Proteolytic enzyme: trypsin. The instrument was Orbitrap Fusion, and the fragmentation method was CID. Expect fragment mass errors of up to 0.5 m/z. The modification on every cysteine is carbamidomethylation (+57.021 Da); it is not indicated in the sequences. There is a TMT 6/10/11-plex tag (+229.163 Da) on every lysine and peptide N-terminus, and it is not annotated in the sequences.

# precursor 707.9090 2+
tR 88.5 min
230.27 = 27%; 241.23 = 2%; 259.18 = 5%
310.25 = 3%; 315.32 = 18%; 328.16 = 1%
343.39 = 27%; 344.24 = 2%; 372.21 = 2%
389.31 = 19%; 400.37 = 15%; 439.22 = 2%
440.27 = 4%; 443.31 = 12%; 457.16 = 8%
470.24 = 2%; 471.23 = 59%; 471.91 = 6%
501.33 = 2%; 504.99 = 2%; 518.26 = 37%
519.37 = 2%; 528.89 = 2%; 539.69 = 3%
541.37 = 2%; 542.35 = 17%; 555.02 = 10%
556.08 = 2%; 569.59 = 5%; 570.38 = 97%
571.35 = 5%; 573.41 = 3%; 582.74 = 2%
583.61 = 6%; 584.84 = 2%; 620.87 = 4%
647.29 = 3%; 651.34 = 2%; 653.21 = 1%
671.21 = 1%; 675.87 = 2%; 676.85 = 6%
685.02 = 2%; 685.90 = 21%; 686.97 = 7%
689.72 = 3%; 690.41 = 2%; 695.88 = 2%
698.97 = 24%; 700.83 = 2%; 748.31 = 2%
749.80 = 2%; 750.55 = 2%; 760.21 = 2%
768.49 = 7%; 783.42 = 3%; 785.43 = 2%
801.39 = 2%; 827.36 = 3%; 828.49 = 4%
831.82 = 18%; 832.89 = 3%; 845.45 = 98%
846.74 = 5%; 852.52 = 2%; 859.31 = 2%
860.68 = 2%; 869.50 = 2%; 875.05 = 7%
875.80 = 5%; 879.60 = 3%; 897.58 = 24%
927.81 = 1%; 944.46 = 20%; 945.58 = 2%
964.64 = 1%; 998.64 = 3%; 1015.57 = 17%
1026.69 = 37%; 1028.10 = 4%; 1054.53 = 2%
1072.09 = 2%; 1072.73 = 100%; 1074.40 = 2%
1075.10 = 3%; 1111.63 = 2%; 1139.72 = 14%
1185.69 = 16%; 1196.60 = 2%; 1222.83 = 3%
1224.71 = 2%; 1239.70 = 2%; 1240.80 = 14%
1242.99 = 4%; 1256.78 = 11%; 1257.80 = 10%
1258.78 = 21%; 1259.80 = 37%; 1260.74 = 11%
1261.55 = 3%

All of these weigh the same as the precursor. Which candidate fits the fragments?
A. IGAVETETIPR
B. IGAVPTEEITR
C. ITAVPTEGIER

Best fit: B
Count the b and y ions that match: 10 for A, 17 for B and 6 for C.

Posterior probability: 99%
Assignments: {"1072.73": "y(10)", "845.45": "y(7)", "570.38": "b(4)", "471.23": "b(3)", "1026.69": "b(8)", "518.26": "y(4)", "343.39": "b(1)", "698.97": "precursor-H2O++", "897.58": "b(7)", "944.46": "y(8)", "389.31": "y(3)", "315.32": "a(1)", "542.35": "a(4)", "1015.57": "y(9)", "400.37": "b(2)", "1240.80": "b(10)", "1139.72": "b(9)", "443.31": "a(3)", "768.49": "b(6)", "571.35": "b(4) isotope", "259.18": "y(2)-NH3", "828.49": "y(7)-NH3", "1222.83": "b(10)-H2O", "647.29": "y(5)", "827.36": "y(7)-H2O", "879.60": "b(7)-H2O", "748.31": "y(6)", "945.58": "y(8) isotope", "501.33": "y(4)-NH3", "519.37": "y(4) isotope"}